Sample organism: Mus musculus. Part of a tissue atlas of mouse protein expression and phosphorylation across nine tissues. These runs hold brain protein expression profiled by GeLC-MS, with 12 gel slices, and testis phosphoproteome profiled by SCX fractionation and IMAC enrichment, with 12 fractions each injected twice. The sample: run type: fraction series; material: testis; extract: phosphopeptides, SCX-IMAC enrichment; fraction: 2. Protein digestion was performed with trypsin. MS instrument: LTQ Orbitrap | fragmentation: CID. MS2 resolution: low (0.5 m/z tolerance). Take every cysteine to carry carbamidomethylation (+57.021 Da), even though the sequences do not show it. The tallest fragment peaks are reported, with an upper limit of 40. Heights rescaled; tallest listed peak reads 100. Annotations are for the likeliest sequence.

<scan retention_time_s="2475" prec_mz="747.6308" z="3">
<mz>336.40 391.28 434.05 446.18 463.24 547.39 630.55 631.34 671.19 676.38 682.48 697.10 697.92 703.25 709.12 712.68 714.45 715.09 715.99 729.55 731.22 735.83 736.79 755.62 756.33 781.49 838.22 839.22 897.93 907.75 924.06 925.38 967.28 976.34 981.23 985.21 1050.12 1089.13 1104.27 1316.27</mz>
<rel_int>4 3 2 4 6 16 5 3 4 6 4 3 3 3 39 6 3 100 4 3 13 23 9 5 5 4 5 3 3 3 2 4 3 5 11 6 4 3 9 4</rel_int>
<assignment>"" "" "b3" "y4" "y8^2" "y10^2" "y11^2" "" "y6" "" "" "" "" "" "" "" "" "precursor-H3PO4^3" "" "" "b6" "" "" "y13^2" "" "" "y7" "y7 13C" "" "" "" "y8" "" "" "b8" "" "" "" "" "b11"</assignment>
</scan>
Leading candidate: CICPSLSYS[Phospho]PASS[Phospho]PQSSPR
Confidence: 90%
Next best: nothing close
Elemental formula: C86H139N25O37P2S2
Monoisotopic mass: 2239.8680 Da
Mass error: +1.1 ppm
Matched intensity: 53%
Bonds covered: 8 of 18
From protein: Calcium/calmodulin-dependent protein kinase kinase 2 (Camkk2, Q8C078)
Protein positions: 121-139
Species: Mus musculus
Residues the ladder does not order: C1-C3, P4-L6, S7-Y8, P10-A11, P14-Q15, S16-R19